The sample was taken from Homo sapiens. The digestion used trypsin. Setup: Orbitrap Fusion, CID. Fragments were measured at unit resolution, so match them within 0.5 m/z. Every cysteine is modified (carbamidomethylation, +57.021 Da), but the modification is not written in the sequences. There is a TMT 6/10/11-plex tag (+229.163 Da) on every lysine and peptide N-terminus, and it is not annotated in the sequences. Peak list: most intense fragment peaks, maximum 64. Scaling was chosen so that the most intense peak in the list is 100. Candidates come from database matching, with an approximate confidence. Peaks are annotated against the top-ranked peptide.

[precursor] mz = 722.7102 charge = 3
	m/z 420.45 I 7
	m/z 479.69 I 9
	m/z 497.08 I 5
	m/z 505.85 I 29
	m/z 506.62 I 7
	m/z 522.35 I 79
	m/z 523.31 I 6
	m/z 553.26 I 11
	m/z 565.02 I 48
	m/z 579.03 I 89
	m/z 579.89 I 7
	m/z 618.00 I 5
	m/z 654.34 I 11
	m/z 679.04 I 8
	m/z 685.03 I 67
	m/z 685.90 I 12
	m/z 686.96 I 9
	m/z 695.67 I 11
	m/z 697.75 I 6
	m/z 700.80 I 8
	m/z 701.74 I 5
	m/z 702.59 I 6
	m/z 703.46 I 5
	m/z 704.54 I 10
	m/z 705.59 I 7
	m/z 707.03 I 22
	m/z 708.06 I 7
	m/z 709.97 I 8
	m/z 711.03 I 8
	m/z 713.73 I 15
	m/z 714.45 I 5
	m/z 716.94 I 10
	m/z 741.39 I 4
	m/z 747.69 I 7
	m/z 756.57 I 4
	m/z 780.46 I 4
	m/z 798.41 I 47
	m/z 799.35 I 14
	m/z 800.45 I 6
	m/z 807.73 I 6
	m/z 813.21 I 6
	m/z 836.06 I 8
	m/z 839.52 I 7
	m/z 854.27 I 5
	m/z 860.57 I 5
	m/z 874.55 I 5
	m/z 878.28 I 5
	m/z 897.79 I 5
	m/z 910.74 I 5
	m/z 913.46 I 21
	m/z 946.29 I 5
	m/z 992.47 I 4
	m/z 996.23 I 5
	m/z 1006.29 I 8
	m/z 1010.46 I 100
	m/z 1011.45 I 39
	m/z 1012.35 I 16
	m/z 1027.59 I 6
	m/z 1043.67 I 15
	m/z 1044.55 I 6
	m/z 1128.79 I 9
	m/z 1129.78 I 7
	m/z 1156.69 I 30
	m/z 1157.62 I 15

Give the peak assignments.
* 553.26 = y5
* 654.34 = y6 +T
* 741.39 = y7 +S
* 798.41 = y8 +G
* 913.46 = y9 +D
* 1010.46 = y10 +P
* 505.85 = y10²⁺
* 839.52 = b5
* 1043.67 = b7 +FG
* 522.35 = b7²⁺
* 1156.69 = b8 +I
* 579.03 = b8²⁺
* 685.03 = b10²⁺ +PD
* 713.73 = b11²⁺ +G
* 836.06 = b14²⁺ +STG
* 780.46 = y8-H2O
* 992.47 = y10-H2O
* 704.54 = b11-H2O²⁺
* 1128.79 = a8
* 716.94 = p-H2O³⁺
* 799.35 = y8 isotope
* 1011.45 = y10 isotope
* 1044.55 = b7 isotope
* 1157.62 = b8 isotope

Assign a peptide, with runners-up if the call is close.
REPLNFGIPDGSTGFSSR
Posterior probability: 0.99
Alternatives: none found

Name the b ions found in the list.
b5, b7, b8, b10, b11 and b14.

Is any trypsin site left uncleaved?
The chain stayed uncut after R1, which makes 1.